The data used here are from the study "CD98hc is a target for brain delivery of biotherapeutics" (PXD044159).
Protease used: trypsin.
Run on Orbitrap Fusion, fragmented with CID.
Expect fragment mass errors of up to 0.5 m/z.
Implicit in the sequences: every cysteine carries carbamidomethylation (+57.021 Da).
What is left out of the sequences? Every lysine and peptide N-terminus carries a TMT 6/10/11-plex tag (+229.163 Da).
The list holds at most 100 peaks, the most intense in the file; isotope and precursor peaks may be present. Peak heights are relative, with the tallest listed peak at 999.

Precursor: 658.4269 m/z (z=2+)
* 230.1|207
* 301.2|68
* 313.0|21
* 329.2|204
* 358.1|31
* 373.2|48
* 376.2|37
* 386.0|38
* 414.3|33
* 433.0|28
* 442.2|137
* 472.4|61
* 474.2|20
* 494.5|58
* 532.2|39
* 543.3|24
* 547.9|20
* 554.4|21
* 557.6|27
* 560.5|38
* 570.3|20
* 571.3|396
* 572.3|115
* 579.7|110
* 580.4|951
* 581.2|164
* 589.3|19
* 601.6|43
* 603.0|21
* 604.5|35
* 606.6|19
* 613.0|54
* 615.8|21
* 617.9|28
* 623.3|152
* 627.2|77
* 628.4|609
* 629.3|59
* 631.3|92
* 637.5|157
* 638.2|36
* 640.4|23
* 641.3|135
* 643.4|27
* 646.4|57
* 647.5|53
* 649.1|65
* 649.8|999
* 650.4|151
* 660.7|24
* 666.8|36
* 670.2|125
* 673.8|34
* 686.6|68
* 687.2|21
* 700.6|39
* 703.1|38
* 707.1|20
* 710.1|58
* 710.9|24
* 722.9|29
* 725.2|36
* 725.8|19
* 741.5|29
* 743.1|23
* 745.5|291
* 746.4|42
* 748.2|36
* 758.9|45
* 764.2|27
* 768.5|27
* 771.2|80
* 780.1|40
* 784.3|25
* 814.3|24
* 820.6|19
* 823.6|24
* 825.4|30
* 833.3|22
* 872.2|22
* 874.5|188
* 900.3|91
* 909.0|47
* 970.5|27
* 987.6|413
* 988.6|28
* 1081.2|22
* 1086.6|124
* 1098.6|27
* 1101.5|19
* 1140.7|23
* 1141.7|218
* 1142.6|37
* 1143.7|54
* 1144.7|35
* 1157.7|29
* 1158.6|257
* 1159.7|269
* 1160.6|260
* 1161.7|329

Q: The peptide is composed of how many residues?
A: The peptide has 7 residues.

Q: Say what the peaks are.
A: 631.3 y3; 745.5 y4; 874.5 y5; 987.6 y6; 329.2 b1; 442.2 b2; 571.3 b3; 1141.7 b6; 970.5 y6-NH3; 301.2 a1; 414.3 a2; 543.3 a3; 649.8 parent-H2O^2; 572.3 b3 M+1; 746.4 y4 M+1; 988.6 y6 M+1; 1142.6 b6 M+1

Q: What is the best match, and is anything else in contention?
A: VIENVKR
P(correct): 0.85
Competing matches: VIEVNKR - 0.05
Two adjacent residues could be the other way round.

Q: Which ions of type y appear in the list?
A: y3, y4, y5 and y6.